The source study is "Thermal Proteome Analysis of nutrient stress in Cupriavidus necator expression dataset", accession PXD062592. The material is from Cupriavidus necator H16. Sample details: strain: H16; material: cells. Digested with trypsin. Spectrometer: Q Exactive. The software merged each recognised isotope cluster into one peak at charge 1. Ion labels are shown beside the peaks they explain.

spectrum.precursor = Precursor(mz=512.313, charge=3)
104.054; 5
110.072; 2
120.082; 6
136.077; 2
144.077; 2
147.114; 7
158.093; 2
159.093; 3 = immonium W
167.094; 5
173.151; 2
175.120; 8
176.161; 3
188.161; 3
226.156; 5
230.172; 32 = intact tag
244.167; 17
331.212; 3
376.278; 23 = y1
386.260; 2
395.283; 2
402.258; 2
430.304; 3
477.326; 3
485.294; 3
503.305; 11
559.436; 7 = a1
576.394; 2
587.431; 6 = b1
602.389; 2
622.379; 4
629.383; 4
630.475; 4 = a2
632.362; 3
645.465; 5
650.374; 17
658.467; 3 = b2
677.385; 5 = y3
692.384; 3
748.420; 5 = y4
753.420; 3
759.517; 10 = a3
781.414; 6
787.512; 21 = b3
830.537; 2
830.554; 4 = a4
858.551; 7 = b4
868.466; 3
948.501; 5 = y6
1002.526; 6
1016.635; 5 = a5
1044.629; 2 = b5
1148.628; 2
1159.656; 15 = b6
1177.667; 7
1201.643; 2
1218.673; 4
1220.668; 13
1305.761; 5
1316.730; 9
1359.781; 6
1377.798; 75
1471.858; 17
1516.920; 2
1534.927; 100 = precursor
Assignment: (+229.16)-K(+229.16)AEAWDK(+229.16)
ID confidence: 99%
Chemical formula: C62[13C]12H118N13[15N]3O18
Theoretical neutral mass: 1533.9124 Da
Explained intensity: 46%
Bond coverage: 6 of 6
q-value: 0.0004
Source protein: DUF3106 domain-containing protein (H16_A1032, Q0KCU7)
Protein's organism: Cupriavidus necator